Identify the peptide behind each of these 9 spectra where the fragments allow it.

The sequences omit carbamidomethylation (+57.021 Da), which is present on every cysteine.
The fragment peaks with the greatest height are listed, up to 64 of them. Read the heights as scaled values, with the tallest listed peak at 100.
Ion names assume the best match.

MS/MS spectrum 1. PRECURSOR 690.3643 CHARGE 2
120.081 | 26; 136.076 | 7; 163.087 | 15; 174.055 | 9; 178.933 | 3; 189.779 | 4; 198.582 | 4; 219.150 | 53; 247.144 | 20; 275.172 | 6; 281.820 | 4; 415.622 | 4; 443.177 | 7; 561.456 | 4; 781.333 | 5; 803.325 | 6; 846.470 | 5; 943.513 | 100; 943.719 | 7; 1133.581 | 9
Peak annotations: none made
Peptide call: unknown

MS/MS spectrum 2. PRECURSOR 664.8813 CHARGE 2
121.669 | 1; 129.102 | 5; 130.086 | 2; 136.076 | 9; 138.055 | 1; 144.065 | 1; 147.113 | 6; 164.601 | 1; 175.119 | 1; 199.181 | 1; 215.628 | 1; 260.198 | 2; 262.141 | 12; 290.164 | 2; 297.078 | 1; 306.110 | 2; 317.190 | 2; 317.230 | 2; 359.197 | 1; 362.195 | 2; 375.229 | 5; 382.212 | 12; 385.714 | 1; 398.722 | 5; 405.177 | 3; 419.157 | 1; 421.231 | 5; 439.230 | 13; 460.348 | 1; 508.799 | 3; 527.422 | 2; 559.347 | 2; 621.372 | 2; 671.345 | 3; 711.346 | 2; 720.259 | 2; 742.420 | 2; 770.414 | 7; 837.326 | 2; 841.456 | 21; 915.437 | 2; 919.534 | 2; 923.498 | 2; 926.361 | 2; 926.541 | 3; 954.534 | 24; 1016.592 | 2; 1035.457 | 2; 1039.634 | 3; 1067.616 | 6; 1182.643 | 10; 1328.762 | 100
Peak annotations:
ion	m/z
p	1328.762
b10	954.534
b9	841.456
y2	262.141
b12	1182.643
b8	770.414
b11	1067.616
y1	147.113
b9++	421.231
y1-H2O	129.102
y3	375.229
b7	671.345
a11	1039.634
a10	926.541
y1-NH3	130.086
y5	559.347
a8	742.420
b8++	385.714
Peptide call: RAGEGLSVALIDK - very likely

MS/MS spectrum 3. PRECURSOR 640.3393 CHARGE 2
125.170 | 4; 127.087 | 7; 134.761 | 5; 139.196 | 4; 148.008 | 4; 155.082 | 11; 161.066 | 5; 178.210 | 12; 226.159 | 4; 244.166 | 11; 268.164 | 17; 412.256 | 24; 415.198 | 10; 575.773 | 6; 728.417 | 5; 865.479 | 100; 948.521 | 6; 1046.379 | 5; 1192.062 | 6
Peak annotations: none made
Peptide call: unknown

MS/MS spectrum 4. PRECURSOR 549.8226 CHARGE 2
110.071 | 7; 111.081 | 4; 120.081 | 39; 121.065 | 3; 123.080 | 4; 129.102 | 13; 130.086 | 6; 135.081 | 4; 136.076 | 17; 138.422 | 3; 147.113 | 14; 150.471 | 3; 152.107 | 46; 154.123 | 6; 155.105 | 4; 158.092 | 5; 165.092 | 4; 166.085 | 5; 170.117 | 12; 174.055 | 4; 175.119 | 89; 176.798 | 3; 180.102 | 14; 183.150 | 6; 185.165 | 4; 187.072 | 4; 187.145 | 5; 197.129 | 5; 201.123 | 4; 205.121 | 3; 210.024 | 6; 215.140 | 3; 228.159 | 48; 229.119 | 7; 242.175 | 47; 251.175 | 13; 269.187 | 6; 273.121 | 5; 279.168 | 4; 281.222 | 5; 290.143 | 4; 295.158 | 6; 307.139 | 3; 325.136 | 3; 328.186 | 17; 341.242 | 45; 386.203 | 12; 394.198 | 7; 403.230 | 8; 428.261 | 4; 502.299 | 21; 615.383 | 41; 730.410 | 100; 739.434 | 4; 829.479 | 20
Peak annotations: none made
Peptide call: not identified

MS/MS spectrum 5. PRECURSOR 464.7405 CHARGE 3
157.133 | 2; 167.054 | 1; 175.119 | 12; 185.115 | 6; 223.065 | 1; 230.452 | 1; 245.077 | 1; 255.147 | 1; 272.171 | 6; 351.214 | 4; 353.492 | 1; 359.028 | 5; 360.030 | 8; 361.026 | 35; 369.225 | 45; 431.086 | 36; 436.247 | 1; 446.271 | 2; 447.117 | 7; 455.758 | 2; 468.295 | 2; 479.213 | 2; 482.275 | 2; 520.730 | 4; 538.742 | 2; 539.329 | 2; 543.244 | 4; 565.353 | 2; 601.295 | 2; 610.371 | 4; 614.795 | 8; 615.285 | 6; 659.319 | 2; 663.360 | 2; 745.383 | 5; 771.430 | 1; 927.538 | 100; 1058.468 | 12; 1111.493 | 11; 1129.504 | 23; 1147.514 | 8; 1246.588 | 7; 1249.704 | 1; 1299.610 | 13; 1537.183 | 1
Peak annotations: none made
Peptide call: not identified

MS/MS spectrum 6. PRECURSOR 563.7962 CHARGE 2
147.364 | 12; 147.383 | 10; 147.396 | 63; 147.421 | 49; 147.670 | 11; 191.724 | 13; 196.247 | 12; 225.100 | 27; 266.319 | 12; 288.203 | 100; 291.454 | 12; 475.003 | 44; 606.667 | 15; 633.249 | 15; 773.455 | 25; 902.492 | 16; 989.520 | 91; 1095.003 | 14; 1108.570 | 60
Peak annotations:
ion	m/z
y2	288.203
y9	989.520
b2	225.100
y8	902.492
Peptide call: HSSLGEEVIR - likely

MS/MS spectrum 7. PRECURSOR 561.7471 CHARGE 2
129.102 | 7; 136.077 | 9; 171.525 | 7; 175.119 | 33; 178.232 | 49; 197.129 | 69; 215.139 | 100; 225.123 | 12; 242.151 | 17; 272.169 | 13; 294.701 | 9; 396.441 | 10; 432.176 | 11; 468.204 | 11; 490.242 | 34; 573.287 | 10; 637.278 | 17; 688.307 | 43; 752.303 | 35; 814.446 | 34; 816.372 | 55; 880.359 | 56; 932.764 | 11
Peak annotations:
ion	m/z
a2	215.139
y6	880.359
y5-CH4SO	688.307
y5	752.303
y3	490.242
y1	175.119
y4	637.278
int IQ	242.151
b2-H2O	225.123
y6-NH3++	432.176
b4-H2O	468.204
Peptide call: EIQDM[+15.9949]WER - very likely

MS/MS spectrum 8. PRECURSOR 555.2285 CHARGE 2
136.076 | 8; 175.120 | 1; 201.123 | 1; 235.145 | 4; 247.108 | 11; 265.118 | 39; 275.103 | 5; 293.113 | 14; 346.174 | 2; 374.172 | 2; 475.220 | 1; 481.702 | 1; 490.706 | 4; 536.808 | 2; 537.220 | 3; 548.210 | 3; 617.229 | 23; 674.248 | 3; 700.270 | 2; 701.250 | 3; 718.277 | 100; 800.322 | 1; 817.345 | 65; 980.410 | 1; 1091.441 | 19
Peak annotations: none made
Peptide call: no reliable match

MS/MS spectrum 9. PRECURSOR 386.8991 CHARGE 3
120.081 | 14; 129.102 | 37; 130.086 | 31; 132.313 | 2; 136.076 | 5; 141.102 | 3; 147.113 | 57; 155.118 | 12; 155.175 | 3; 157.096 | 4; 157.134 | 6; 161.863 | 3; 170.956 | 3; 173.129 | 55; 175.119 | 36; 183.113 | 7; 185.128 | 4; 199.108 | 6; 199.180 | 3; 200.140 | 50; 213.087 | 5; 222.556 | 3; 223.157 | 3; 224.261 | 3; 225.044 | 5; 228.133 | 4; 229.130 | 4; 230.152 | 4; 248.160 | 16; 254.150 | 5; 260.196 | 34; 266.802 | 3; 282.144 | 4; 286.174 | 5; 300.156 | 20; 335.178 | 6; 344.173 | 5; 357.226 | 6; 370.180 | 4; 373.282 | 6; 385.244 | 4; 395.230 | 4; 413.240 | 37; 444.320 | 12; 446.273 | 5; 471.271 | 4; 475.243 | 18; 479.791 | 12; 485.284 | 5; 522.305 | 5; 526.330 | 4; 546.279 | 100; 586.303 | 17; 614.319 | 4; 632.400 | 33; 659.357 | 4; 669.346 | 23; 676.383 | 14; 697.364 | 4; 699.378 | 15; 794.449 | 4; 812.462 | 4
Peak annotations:
ion	m/z
y1	147.113
a2	173.129
y1-H2O	129.102
y2	260.196
y1-NH3	130.086
y8++	479.791
y4	444.320
b2-H2O	183.113
b3	357.226
y3	373.282
b4	485.284
y8-NH3++	471.271
b6-H2O	697.364
Peptide call: SIRQETAILK - near certain

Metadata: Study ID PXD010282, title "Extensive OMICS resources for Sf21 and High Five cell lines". The study's record names Spodoptera frugiperda and Trichoplusia ni. Digestion: trypsin. Fragment m/z values are singly charged equivalents where a charge could be assigned, and as recorded otherwise.